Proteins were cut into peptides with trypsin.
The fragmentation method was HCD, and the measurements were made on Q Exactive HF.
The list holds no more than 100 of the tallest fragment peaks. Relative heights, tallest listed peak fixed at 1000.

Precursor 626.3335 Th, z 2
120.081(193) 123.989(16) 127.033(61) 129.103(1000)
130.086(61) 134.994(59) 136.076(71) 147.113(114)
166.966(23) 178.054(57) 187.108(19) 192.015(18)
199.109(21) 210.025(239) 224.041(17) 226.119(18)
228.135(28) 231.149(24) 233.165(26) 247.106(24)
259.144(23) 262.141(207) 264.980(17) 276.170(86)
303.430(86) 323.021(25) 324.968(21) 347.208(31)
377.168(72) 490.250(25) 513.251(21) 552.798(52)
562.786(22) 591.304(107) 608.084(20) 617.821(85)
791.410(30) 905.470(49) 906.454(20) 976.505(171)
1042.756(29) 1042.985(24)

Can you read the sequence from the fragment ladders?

Taking the precursor at m/z 626.3335 with its charge of 2+, we get a neutral mass of 1250.652 Da.

y ladder, starting at 19.018 for water plus a proton, read from the C-terminus:
y1 147.113: +128.095 = K
y2 262.141: +115.028 = D
y3 377.168: +115.027 = D
y4 490.250: +113.082 = L/I
y5 591.304: +101.054 = T
y7 791.410: +200.106 = a gap consistent with L/I + S, or T + V
y8 905.470: +114.060 = N
y9 976.505: +71.035 = A
How far from the last y ion to MH+? 275.15 = a gap consistent with F + K

The b ladder begins at 1.007 (a proton) and is read from the N-terminus:
b2 276.170: +275.163 = a gap consistent with F + K
b3 347.208: +71.038 = A

Partial sequence: (275.163 Da)AN(200.106 Da)TLDDK. Each L may be isoleucine.

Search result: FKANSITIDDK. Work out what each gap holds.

275.163 Da is FK, whose residues add up to 275.163.
200.106 Da is SI, whose residues add up to 200.116.
The whole peptide comes to 1250.651 Da, against 1250.652 measured.

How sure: 0.99
Labelled peaks: immonium F at 120.08 | y1-H2O at 129.10 | y1-NH3 at 130.09 | y1 at 147.11 | b2-NH3 at 259.14 | y2 at 262.14 | b2 at 276.17 | b3 at 347.21 | y3 at 377.17 | y4 at 490.25 | y10++ at 552.80 | y5 at 591.30 | precursor-NH3++ at 617.82 | y7 at 791.41 | y8 at 905.47 | y9 at 976.51